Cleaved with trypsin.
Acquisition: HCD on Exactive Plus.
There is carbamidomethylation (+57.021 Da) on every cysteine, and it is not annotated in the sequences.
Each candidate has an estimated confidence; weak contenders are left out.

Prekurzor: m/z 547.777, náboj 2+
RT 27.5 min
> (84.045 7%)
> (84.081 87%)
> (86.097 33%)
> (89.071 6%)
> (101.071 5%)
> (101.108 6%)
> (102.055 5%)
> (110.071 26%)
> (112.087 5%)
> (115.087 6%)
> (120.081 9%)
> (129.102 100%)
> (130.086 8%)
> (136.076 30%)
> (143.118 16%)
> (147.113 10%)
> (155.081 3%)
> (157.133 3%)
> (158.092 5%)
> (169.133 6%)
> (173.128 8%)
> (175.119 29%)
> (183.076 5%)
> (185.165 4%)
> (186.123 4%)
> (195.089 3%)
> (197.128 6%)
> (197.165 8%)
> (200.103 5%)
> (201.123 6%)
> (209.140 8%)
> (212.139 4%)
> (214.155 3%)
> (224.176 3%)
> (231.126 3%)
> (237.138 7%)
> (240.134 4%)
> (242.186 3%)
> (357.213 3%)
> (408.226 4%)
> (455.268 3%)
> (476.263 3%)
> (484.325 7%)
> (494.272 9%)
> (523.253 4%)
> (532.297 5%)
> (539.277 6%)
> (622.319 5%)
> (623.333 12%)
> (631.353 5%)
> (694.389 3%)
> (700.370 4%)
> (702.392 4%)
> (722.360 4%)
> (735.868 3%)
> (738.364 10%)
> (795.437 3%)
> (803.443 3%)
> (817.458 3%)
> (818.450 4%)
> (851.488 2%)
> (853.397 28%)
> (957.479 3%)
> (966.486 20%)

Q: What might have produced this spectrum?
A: KLDDEAFTR
Estimated probability: 0.95
Also possible: none

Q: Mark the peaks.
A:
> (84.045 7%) [immonium E-H2O]
> (84.081 87%) [immonium K-NH3]
> (86.097 33%) [immonium L/I]
> (89.071 6%) [unassigned]
> (101.071 5%) [unassigned]
> (101.108 6%) [a1]
> (102.055 5%) [immonium E]
> (110.071 26%) [unassigned]
> (112.087 5%) [immonium R-NH3]
> (115.087 6%) [unassigned]
> (120.081 9%) [immonium F]
> (129.102 100%) [unassigned]
> (130.086 8%) [unassigned]
> (136.076 30%) [unassigned]
> (143.118 16%) [unassigned]
> (147.113 10%) [unassigned]
> (155.081 3%) [unassigned]
> (157.133 3%) [unassigned]
> (158.092 5%) [y1-NH3]
> (169.133 6%) [unassigned]
> (173.128 8%) [unassigned]
> (175.119 29%) [y1]
> (183.076 5%) [unassigned]
> (185.165 4%) [unassigned]
> (186.123 4%) [unassigned]
> (195.089 3%) [unassigned]
> (197.128 6%) [unassigned]
> (197.165 8%) [unassigned]
> (200.103 5%) [unassigned]
> (201.123 6%) [unassigned]
> (209.140 8%) [unassigned]
> (212.139 4%) [unassigned]
> (214.155 3%) [unassigned]
> (224.176 3%) [b2-H2O]
> (231.126 3%) [unassigned]
> (237.138 7%) [unassigned]
> (240.134 4%) [unassigned]
> (242.186 3%) [b2]
> (357.213 3%) [b3]
> (408.226 4%) [unassigned]
> (455.268 3%) [unassigned]
> (476.263 3%) [y4-H2O]
> (484.325 7%) [unassigned]
> (494.272 9%) [y4]
> (523.253 4%) [unassigned]
> (532.297 5%) [unassigned]
> (539.277 6%) [unassigned]
> (622.319 5%) [unassigned]
> (623.333 12%) [unassigned]
> (631.353 5%) [unassigned]
> (694.389 3%) [unassigned]
> (700.370 4%) [unassigned]
> (702.392 4%) [unassigned]
> (722.360 4%) [unassigned]
> (735.868 3%) [unassigned]
> (738.364 10%) [unassigned]
> (795.437 3%) [unassigned]
> (803.443 3%) [unassigned]
> (817.458 3%) [unassigned]
> (818.450 4%) [unassigned]
> (851.488 2%) [unassigned]
> (853.397 28%) [unassigned]
> (957.479 3%) [unassigned]
> (966.486 20%) [unassigned]

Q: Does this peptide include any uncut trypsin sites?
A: Missed sites: 1, after K1.

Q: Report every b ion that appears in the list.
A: b2 and b3.

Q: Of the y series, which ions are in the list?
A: y1 and y4.